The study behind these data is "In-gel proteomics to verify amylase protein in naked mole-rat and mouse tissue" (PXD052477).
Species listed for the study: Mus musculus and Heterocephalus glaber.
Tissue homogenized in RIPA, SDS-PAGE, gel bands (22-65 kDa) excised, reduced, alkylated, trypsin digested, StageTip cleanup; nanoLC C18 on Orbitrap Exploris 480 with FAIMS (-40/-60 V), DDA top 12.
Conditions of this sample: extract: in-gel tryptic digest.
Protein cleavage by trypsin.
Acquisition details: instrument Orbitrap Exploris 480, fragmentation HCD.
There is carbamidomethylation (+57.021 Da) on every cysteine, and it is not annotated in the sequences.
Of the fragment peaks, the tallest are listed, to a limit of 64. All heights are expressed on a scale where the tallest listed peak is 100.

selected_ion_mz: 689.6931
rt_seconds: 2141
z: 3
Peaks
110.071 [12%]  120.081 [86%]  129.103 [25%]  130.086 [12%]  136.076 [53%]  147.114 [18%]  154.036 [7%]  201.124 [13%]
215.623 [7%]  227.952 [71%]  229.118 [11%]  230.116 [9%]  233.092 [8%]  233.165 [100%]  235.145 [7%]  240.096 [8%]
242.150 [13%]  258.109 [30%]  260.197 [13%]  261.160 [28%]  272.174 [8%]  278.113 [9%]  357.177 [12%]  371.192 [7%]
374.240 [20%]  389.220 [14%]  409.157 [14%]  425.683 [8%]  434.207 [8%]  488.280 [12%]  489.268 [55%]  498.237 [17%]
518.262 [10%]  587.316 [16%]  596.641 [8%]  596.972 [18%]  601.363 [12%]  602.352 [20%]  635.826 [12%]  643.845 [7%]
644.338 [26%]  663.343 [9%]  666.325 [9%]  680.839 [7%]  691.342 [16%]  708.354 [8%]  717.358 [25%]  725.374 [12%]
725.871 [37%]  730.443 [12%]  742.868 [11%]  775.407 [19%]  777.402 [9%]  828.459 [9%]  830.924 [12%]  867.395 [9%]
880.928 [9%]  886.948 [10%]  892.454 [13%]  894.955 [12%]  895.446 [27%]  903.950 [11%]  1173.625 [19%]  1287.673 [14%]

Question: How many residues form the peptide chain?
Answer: A total of 17 residues.

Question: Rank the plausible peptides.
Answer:
1) FLQEVYNSNNQKIN[+0.9840]NLK, 90%
2) FLQEVYNSNNQKINN[+0.9840]LK, 5%
The site of the modification is ambiguous.

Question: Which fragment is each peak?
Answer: 120.081: Imm-F, 129.103: y1-H2O, 130.086: y1-NH3, 136.076: Imm-Y, 147.114: y1, 201.124: int. EV-CO, 229.118: int. EV, 230.116: int. QE-CO, 233.165: a2, 242.150: int. LQ, 258.109: int. QE, 260.197: y2, 261.160: b2, 278.113: int. YN, 357.177: int. QEV, 371.192: int. LQE, 374.240: y3, 389.220: b3, 489.268: y4, 518.262: b4, 587.316: y10 2+, 602.352: y5, 635.826: y11-NH3 2+, 644.338: y11 2+, 717.358: y12-NH3 2+, 725.871: y12 2+, 730.443: y6, 775.407: y13 2+, 830.924: y14-H2O 2+, 894.955: y15-H2O 2+, 903.950: y15 2+, 1173.625: y10, 1287.673: y11

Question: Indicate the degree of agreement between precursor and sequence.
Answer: Error in ppm: +6.9 (calculated m/z 689.6884).